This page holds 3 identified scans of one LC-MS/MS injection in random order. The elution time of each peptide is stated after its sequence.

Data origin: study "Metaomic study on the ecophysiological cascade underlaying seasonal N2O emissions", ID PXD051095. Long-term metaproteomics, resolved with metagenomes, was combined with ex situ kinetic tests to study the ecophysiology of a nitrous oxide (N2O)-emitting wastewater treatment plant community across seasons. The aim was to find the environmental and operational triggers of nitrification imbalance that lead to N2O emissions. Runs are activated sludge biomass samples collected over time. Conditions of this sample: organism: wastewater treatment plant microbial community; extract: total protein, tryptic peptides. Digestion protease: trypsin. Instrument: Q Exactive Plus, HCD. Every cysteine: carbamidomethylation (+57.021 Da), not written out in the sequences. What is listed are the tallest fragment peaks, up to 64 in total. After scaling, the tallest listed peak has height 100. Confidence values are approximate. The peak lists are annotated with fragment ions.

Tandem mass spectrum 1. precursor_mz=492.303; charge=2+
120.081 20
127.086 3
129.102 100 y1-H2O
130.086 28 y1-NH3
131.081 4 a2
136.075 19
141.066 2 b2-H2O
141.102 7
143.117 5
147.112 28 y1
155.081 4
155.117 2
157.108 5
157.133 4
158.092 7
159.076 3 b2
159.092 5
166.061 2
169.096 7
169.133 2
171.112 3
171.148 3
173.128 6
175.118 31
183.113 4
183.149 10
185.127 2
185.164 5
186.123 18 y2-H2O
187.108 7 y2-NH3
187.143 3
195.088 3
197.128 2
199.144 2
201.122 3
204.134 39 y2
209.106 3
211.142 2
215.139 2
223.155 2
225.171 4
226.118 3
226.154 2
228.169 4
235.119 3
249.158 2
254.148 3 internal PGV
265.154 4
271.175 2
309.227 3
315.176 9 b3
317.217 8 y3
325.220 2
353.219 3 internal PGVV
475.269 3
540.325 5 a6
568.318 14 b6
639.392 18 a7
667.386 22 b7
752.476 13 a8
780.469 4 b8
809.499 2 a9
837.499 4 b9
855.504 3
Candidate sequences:
1. SARPGVVIGK: 0.99
tR = 3.3 min

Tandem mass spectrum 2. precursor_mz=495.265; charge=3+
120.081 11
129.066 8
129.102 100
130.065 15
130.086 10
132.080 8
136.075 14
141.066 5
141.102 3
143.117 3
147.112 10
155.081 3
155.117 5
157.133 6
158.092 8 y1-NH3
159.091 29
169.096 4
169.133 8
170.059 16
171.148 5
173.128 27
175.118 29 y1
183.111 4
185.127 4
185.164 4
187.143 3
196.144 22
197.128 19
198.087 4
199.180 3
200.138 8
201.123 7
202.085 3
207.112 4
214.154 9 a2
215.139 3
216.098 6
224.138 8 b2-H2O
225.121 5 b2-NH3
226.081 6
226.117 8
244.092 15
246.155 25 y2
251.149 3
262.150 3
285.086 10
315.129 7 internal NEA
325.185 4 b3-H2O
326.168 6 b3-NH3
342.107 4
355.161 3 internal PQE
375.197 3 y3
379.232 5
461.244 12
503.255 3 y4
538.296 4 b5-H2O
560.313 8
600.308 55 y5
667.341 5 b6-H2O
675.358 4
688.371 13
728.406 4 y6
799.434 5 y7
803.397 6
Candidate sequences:
1. QLTVNEAKPQEAR: 0.99
tR = 15.1 min

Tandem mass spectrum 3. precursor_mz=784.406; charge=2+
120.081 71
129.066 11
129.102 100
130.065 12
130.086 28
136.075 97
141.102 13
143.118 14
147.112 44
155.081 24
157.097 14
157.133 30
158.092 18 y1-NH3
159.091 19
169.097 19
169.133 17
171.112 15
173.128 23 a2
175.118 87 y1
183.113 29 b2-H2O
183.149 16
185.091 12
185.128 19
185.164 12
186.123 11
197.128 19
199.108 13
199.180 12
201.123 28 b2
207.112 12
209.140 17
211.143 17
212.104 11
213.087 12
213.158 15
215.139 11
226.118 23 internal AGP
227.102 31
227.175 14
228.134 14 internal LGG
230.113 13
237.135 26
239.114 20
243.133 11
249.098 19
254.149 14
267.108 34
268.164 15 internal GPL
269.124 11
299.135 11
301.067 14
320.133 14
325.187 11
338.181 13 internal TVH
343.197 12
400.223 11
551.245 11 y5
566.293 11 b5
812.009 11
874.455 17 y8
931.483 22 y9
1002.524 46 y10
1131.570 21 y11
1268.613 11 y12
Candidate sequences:
1. VTVHEAGPLLGGMMR: 0.99
tR = 56.9 min